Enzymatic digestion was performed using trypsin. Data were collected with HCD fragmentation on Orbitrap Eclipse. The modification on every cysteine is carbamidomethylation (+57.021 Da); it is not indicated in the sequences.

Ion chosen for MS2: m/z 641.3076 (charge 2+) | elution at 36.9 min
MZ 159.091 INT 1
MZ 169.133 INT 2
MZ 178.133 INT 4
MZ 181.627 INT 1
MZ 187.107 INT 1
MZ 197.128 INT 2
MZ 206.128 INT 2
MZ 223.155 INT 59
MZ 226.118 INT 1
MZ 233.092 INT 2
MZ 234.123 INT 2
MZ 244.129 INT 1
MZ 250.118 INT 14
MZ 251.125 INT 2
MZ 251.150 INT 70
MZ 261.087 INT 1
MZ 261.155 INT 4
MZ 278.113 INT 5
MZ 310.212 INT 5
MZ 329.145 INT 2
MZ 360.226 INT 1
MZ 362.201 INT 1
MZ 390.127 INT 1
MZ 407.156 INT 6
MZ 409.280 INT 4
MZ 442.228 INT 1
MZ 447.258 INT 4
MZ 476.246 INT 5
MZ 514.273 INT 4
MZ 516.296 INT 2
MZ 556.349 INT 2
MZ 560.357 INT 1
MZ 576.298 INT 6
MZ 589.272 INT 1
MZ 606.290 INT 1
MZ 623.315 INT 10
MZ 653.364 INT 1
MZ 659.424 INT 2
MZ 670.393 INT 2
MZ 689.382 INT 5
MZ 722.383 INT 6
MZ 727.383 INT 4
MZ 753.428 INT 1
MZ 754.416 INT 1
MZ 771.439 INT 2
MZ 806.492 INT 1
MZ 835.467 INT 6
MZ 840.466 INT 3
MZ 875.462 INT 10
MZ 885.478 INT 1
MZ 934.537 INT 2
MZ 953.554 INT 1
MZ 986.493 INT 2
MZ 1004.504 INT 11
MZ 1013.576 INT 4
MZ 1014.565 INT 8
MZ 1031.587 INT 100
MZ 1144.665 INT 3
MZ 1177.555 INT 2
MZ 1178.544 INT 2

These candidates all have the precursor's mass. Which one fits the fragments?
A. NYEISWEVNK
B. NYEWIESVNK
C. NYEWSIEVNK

NYEWIESVNK, choice B. Matched b and y ions by option: 6 for A, 9 for B and 7 for C.

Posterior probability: 99%
Ion assignments:
immonium W 159.091
y2-NH3+ 244.129
a2+ 250.118
b2-NH3+ 261.087
y2+ 261.155
b2+ 278.113
y3+ 360.226
b3-NH3+ 390.127
b3+ 407.156
y4+ 447.258
y5+ 576.298
y6+ 689.382
y7+ 875.462
y8-H2O+ 986.493
y8+ 1004.504
Another precursor seems to contribute: HLPVLVFNTNK (2+, m/z 641.37): b2+ 251.150, y3+ 362.201, y4+ 476.246, b5+ 560.357, y5+ 623.315, b6+ 659.424, y6+ 722.383, b7+ 806.492, y7+ 835.467, y8+ 934.537, y9+ 1031.587, y10+ 1144.665